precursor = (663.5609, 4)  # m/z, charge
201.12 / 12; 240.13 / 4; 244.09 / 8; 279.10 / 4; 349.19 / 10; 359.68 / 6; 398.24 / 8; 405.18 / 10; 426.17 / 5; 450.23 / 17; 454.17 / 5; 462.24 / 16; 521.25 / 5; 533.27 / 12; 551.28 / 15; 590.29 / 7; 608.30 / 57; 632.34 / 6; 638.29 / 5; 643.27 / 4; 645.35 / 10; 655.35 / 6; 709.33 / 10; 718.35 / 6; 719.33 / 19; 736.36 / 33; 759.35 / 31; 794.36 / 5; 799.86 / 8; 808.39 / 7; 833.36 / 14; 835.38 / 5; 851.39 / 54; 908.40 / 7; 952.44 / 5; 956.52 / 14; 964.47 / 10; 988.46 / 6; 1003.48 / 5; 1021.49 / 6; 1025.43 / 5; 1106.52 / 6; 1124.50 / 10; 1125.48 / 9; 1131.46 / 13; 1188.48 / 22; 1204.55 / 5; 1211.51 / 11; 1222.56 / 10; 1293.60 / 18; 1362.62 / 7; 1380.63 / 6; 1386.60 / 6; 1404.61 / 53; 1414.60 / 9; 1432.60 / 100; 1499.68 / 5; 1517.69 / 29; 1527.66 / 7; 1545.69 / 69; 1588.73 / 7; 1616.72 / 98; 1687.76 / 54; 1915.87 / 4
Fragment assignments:
1432.60  b14
1616.72  b16
1545.69  b15
608.30  y6
851.39  y8
1687.76  b17
1404.61  a14
736.36  y7
1517.69  a15
1188.48  b12
719.33  y7-NH3
450.23  y4
551.28  y5
1131.46  b11
964.47  y9
349.19  y3
1414.60  b14-H2O
244.09  int DQ
799.86  b16-H2O^2+
590.29  y6-H2O
1527.66  b15-H2O
1588.73  a16
718.35  y7-H2O
359.68  y7-H2O^2+
454.17  b4
426.17  a4
835.38  b17-H2O^2+
1915.87  b19
643.27  b13^2+
Leading candidate: SDNHSTASHGHGPFIAAIDQGTTSSR
Certainty: 0.99
Calculated monoisotopic mass: 2650.2120 Da | Share of listed intensity explained: 70% | Backbone bonds with an ion: 14 of 25 | Source protein: Glycerol kinase (glpK1, A0ABY3ZC29) | Protein positions: 2-27 | Protein's organism: Streptomyces rimosus | Stretches of unproven order: S1-H4, S5-H11, S24-R26

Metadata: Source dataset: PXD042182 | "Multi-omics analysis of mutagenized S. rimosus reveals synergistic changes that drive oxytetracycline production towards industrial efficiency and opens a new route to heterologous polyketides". The biological material was derived from Streptomyces rimosus subsp. rimosus. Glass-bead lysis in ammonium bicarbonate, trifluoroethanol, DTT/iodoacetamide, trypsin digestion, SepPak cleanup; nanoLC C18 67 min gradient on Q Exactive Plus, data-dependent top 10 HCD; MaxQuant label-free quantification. Experimental condition: material: cells. The proteins had been digested by trypsin. Note that fragments of known charge are reported as if singly charged.